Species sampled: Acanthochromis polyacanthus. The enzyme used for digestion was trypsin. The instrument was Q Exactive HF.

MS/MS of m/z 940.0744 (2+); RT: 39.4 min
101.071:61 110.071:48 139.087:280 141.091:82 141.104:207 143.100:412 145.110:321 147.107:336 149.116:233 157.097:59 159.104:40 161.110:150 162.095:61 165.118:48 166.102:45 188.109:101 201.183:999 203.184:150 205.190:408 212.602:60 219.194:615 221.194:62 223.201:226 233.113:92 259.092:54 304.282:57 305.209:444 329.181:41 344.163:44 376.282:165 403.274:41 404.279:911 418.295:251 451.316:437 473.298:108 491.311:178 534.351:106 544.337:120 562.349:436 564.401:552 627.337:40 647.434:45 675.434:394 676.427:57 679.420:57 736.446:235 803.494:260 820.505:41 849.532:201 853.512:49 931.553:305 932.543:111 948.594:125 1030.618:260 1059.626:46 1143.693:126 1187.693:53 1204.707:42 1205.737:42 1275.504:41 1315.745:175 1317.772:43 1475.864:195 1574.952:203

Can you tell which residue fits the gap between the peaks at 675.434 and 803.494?
The step is 128.060; glutamine (Q) has residue mass 128.059 and matches it.

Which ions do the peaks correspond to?
101.071: immonium Q, 305.209: whole tag, 376.282: a(1), 404.279: b(1), 451.316: y(1), 473.298: b(2)-H2O, 491.311: b(2), 534.351: a(3), 544.337: b(3)-H2O, 562.349: b(3), 564.401: y(2), 647.434: a(4), 675.434: b(4), 679.420: y(3), 736.446: y(4), 803.494: b(5), 849.532: y(5), 931.553: b(6), 948.594: y(6), 1030.618: b(7), 1059.626: y(7)-NH3, 1143.693: b(8), 1187.693: y(8)-NH3, 1204.707: y(8), 1315.745: b(10), 1317.772: y(9), 1475.864: y(11)

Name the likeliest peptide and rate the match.
1. [+304.2054]-VSAIQQVLGDLK[+304.2054] - firm

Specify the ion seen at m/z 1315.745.
Identity of m/z 1315.745: b(10) - the first 10 residues (VSAIQQVLGD), charge 1+.

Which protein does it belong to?
Prefoldin subunit 4 (A0A3Q1EB55), residues 106 to 117.

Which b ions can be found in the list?
b1, b2, b3, b4, b5, b6, b7, b8 and b10.